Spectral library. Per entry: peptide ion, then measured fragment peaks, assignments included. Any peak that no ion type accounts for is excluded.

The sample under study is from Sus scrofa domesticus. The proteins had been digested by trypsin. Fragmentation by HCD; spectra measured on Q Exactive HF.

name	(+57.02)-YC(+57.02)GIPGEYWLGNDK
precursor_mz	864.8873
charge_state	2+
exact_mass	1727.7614
m/z (Th)	Abundance	Annotation
129.103	35	y(1)-H2O
133.043	32	Imm-C(cam)
136.076	37	Imm-Y
147.112	23	y(1)
155.081	25	internal PG
193.097	752	a(1)
218.060	59	internal C(+57.02)G
262.139	28	y(2)
284.124	113	internal PGE
300.169	20	internal WL
331.143	57	internal C(+57.02)GI
353.128	147	a(2)
376.182	26	y(3)
381.122	346	b(2)
400.182	27	internal LGND
416.178	20	y(4)-NH3
433.204	191	y(4)
438.144	776	b(3)
447.187	102	internal PGEY
523.233	225	a(4)
529.266	22	y(5)-NH3
546.288	245	y(5)
551.228	78	b(4)
589.777	28	y(10) 2+
633.268	95	internal PGEYW
715.344	23	y(6)-NH3
732.367	149	y(6)
746.350	140	internal PGEYWL
895.429	99	y(7)
1024.475	25	y(8)
1081.495	65	y(9)
1160.536	49	y(10)-H2O
1161.527	91	y(10)-NH3
1178.548	999	y(10)
1291.642	24	y(11)
1348.657	92	y(12)
1508.685	30	y(13)
$$$$
Probability: 90%

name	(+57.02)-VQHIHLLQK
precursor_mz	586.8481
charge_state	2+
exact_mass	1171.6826
m/z (Th)	Abundance	Annotation
84.045	56	Imm-Q-NH3
84.081	199	Imm-K-NH3
86.097	145	Imm-L/I
101.072	99	Imm-Q
110.072	162	Imm-H
129.103	999	a(1)
130.086	89	y(1)-NH3
147.113	142	y(1)
223.156	40	internal HI-CO
242.150	38	internal LQ
251.150	73	internal HI
257.161	125	a(2)
258.144	130	y(2)-NH3
275.173	70	y(2)
285.155	121	b(2)
336.683	48	b(5) 2+
364.235	58	internal IHL
388.254	67	y(3)
393.226	76	b(6) 2+
394.222	22	a(3)
422.214	130	b(3)
444.774	47	y(7) 2+
492.291	37	internal HLLQ
500.296	42	y(8)-NH3 2+
501.341	47	y(4)
535.298	80	b(4)
638.397	123	y(5)
644.365	31	a(5)
672.356	112	b(5)
751.475	45	y(6)
785.442	84	b(6)
870.525	24	a(7)
888.541	200	y(7)
898.516	62	b(7)
999.581	61	y(8)-NH3
1016.586	37	y(8)
1026.580	19	b(8)
$$$$
Probability: 90%

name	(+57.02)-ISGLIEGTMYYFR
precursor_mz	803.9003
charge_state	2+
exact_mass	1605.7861
m/z (Th)	Abundance	Annotation
120.081	210	Imm-F
136.076	157	Imm-Y
143.118	999	a(1)
175.119	231	y(1)
230.150	166	a(2)
240.135	197	b(2)-H2O
243.133	56	internal IE
258.145	254	b(2)
297.156	589	b(3)-H2O
315.167	391	b(3)
322.188	96	y(2)
400.257	172	a(4)
428.250	265	b(4)
648.310	78	y(4)
779.353	67	y(5)
937.426	400	y(7)
1048.457	73	y(8)-H2O
1066.466	503	y(8)
1179.551	326	y(9)
1349.663	337	y(11)
1436.698	262	y(12)
$$$$
Probability: 85%

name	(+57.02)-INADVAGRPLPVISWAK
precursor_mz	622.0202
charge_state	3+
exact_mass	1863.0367
m/z (Th)	Abundance	Annotation
129.103	116	y(1)-H2O
130.087	82	y(1)-NH3
143.118	999	a(1)
147.113	126	y(1)
159.092	319	Imm-W
186.087	53	internal NA
200.140	72	y(2)-H2O
201.124	33	y(2)-NH3
218.150	220	y(2)
246.125	27	internal SW-CO
274.119	51	internal SW
285.156	164	b(2)
301.115	35	internal NAD
356.195	44	b(3)
404.230	110	y(3)
454.192	54	b(4)-NH3
471.220	30	b(4)
491.262	159	y(4)
604.349	55	y(5)
612.366	47	y(11) 2+
647.886	130	y(12) 2+
697.421	195	y(13) 2+
754.932	108	y(14) 2+
790.451	220	y(15) 2+
800.467	78	y(7)
838.958	96	y(16)-NH3 2+
847.473	222	y(16) 2+
1010.604	56	y(9)
$$$$
Probability: 85%